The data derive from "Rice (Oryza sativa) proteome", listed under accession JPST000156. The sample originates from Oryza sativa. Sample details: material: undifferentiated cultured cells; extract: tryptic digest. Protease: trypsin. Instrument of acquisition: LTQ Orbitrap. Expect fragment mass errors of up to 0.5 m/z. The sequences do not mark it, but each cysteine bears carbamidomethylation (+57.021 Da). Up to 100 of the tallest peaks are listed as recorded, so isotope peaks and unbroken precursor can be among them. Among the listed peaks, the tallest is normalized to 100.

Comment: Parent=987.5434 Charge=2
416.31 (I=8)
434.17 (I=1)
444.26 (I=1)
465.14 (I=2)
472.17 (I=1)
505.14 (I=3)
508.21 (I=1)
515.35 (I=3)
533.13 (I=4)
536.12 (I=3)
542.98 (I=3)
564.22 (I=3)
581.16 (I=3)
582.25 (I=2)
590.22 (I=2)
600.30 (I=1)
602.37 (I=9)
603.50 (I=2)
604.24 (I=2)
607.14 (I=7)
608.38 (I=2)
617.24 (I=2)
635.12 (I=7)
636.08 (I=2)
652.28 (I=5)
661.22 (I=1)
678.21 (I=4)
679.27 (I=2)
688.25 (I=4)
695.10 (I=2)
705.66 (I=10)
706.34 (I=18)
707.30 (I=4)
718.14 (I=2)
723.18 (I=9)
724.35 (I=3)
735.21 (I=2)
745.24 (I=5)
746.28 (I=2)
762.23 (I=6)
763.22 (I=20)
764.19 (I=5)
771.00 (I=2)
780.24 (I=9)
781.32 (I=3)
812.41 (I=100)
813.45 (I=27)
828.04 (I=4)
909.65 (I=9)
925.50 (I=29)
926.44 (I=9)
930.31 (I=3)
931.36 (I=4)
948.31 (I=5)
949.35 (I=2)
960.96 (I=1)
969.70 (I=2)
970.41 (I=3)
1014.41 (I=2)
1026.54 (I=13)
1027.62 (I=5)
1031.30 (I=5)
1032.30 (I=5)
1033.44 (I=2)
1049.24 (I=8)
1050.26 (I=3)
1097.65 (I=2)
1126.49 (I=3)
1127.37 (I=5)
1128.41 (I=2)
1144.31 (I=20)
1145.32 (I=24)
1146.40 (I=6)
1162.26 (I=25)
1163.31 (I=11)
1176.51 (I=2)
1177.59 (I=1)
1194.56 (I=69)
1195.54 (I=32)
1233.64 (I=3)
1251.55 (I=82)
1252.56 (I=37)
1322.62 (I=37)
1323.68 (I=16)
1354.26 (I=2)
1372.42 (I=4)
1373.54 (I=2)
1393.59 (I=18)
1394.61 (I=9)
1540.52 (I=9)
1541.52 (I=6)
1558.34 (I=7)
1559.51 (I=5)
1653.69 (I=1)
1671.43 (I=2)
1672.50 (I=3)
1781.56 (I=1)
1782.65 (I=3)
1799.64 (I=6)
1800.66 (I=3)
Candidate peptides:
- GVYNFAAGPATLPLSVLQR	99%
Modifications: none; Molecular formula: C91H144N24O25; Calculated mass: 1973.0734 Da; Intensity explained: 85%; Bond coverage: 12 of 18; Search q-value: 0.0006; Residues whose order the peaks leave open: G1-V2, N4-F5, P9-A10, P13-L14, L17-R19
Annotation: y7 (812.41), y12 (1251.55), y11 (1194.56), y12 13C (1252.56), y13 (1322.62), y11 13C (1195.54), y8 (925.50), y7 13C (813.45), b12 (1162.26), b12-NH3 (1145.32), b8-NH3 (763.22), b12-H2O (1144.31), b7-NH3 (706.34), y14 (1393.59), y13 13C (1323.68), y9 (1026.54), b12 13C (1163.31), y8 13C (926.44), y5 (602.37), b8 (780.24), y17++ (909.65), y14 13C (1394.61), b16-H2O or y15 (1540.52), b7 (723.18), y3 (416.31), b11 (1049.24), b6-NH3 (635.12), b12-NH3 13C (1146.40), b8-H2O (762.23), b11-H2O (1031.30), b8-NH3 13C (764.19), b6 (652.28), y9 13C (1027.62), b10 (948.31), b7-NH3 13C (707.30), b10-NH3 (931.36), y16++ (828.04), b14 (1372.42), y4 (515.35), b5-NH3 (564.22), b5 (581.16), b7 13C (724.35), b10-H2O (930.31), b8 13C (781.32), b11 13C (1050.26), b18-NH3 (1782.65), y12-H2O (1233.64), b14 13C (1373.54), y11-H2O (1176.51), b6-NH3 13C (636.08), b10 13C (949.35), b5 13C (582.25), y5 13C (603.50)